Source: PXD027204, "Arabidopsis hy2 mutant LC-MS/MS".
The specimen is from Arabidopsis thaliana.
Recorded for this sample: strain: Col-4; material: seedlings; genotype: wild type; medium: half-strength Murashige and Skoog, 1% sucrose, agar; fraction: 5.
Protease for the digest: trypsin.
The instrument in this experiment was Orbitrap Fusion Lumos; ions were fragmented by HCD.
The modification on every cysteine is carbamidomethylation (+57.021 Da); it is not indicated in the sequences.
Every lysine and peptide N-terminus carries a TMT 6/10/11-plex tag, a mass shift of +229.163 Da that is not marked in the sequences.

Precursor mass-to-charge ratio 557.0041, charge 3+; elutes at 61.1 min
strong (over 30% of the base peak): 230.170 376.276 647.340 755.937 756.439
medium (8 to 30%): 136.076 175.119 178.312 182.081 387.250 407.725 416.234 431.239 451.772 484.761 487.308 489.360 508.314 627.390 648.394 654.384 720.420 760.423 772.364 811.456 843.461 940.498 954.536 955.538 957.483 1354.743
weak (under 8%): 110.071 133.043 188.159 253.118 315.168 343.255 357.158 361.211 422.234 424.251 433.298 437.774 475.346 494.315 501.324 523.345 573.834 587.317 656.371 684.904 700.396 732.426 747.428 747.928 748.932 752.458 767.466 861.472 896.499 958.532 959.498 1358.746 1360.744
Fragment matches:
230.170: tag ion
376.276: y1
451.772: b4²⁺
627.390: y6²⁺
387.250: b3²⁺
416.234: b2
654.384: y3
508.314: b5²⁺
767.466: y4
523.345: y2
684.904: y7²⁺
573.834: b6²⁺
Best hit: ADKEIMFK 0.99
Modifications: only the fixed ones
Calculated mass: 1667.9889 Da
Precursor mass error: +0.9 ppm
Matched intensity: 23%
Order not shown by the fragments: none